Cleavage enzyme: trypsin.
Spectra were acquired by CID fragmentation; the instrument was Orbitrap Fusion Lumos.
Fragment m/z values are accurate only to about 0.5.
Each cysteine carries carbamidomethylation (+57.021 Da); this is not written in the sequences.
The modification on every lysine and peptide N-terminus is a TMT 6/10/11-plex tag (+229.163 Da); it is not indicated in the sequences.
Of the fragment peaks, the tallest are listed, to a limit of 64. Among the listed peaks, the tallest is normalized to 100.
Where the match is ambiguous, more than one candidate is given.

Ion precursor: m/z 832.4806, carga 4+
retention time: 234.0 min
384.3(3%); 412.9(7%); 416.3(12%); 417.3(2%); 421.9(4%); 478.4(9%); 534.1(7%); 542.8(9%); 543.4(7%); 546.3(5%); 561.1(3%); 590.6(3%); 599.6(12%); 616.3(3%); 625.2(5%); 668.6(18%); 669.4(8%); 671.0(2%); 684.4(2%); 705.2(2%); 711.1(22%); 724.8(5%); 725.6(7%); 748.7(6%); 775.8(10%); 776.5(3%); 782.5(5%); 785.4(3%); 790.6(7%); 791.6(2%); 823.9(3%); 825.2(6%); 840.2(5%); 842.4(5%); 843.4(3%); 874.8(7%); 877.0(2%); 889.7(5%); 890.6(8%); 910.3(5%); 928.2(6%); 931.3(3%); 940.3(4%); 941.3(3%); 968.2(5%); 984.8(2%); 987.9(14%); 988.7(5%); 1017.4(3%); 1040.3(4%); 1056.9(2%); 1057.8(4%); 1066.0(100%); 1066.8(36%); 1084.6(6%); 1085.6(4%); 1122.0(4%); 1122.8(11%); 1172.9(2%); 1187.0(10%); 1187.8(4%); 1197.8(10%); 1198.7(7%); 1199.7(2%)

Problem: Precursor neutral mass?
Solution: That works out to 3325.893 Da: (m/z − 1.00728) × 4.

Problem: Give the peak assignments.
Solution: b2 = 416.3, b2 iso1 = 417.3, b8²⁺ = 478.4, b9²⁺ = 542.8, y3 = 546.3, b10²⁺ = 599.6, y10²⁺ = 668.6, b5 = 684.4, y18³⁺ = 711.1, y12²⁺ = 775.8, b6 = 785.4, b7 = 842.4, b7 iso1 = 843.4, y15²⁺ = 910.3, b18-H2O²⁺ = 987.9, y18²⁺ = 1066.0, b9 = 1084.6, b9 iso1 = 1085.6, y20²⁺ = 1187.0, b10 = 1197.8, b10 iso1 = 1198.7

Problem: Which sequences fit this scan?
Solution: SVPGNTGLELPVDAVVTLSQHPNIIGLK
Confidence: confident, 99%

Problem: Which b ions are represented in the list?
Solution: b2, b5, b6, b7, b8, b9 and b10.

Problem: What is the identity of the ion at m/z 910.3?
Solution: The ion at m/z 910.3 is y15²⁺, corresponding to the last 15 residues (AVVTLSQHPNIIGLK), charge 2+.

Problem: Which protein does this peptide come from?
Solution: 4-hydroxy-2-oxoglutarate aldolase, mitochondrial (Hoga1, A6JHA2), residues 163 to 190.